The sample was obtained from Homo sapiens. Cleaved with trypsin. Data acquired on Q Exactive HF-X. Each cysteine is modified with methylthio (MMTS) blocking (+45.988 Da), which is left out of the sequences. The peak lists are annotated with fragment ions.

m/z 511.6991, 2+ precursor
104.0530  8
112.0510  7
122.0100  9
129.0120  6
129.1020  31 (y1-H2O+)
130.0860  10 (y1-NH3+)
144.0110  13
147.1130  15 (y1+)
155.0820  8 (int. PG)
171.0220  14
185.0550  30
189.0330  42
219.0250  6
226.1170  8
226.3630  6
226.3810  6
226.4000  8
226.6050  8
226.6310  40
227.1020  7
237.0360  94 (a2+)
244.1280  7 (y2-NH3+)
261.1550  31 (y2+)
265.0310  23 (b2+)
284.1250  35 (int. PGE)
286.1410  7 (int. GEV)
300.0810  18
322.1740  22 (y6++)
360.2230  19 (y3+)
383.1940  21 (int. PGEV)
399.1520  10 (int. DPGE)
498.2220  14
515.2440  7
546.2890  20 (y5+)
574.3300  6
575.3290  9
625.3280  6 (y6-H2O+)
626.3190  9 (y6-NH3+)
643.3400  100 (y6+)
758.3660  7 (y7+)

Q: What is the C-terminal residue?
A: Lysine (K)

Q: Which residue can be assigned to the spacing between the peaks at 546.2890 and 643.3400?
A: Delta = 97.0510; match: proline (P) (residue mass 97.0528).

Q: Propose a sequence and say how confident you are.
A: DCDPGEVNK (prob. 99%)

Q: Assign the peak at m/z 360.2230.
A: m/z 360.2230: y3+, the last 3 residues (VNK), charge 1+.

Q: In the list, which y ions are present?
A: y1, y2, y3, y5, y6 and y7.

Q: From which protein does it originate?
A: Large ribosomal subunit protein mL39 (MRPL39, Q9NYK5), residues 132 to 140.

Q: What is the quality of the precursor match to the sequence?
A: Error in ppm: -0.8 (calculated m/z 511.6995).